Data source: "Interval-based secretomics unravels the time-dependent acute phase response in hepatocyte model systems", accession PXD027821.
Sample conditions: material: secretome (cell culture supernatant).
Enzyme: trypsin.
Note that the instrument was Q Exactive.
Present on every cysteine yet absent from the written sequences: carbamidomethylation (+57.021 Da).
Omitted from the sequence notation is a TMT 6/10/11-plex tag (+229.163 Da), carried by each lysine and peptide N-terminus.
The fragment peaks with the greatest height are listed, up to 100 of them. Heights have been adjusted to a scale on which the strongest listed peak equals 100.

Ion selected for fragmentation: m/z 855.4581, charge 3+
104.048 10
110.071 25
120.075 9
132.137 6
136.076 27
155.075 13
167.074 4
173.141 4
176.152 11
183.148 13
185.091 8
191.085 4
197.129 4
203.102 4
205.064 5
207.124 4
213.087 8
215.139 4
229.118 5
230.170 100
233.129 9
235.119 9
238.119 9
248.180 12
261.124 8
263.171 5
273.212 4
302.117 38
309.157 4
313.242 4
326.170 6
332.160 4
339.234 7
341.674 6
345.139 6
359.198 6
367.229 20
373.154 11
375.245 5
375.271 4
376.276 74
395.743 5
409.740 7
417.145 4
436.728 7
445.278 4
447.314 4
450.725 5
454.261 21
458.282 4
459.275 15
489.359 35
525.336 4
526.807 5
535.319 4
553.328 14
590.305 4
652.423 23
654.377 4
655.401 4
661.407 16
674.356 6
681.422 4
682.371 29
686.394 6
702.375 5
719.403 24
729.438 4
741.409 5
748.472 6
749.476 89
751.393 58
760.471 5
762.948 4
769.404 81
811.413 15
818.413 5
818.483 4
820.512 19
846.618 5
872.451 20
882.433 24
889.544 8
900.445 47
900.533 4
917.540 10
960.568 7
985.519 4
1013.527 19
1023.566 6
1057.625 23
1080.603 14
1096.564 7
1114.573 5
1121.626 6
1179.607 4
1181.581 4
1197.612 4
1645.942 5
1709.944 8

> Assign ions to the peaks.
230.170: intact tag
749.476: y4
769.404: b5
376.276: y1
751.393: b5-H2O
900.445: b6
302.117: int(PGM[Oxidation])
489.359: y2
682.371: b4
136.076: Imm-Y
110.071: Imm-H
882.433: b6-H2O
1057.625: y8-CH4SO
652.423: y3
454.261: b2
367.229: b1
872.451: a6
820.512: y5
1013.527: b7
553.328: b3
373.154: int(PGM[Oxidation]A)
233.129: int(PY-CO)
261.124: int(PY)
185.091: int(DP-CO)
213.087: int(DP)
960.568: y7-CH4SO
339.234: a1
1096.564: b8-H2O
326.170: int(LDP)
1121.626: y8
1114.573: b8
741.409: a5
229.118: int(VE)
375.245: y4(2+)
205.064: int(GM[Oxidation])
450.725: b6(2+)
1197.612: b9-H2O
417.145: int(DPGM[Oxidation])
203.102: int(TT)
197.129: int(IT-H2O)
215.139: int(IT)
525.336: a3
654.377: a4
332.160: int(APY)
535.319: b3-H2O

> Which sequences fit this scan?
{"HSVESMITTLDPGM[Oxidation]APYIK": "near certain, 99%"}

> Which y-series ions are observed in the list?
y1, y2, y3, y4, y5 and y8.

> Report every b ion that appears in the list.
b1, b2, b3, b4, b5, b6, b7 and b8.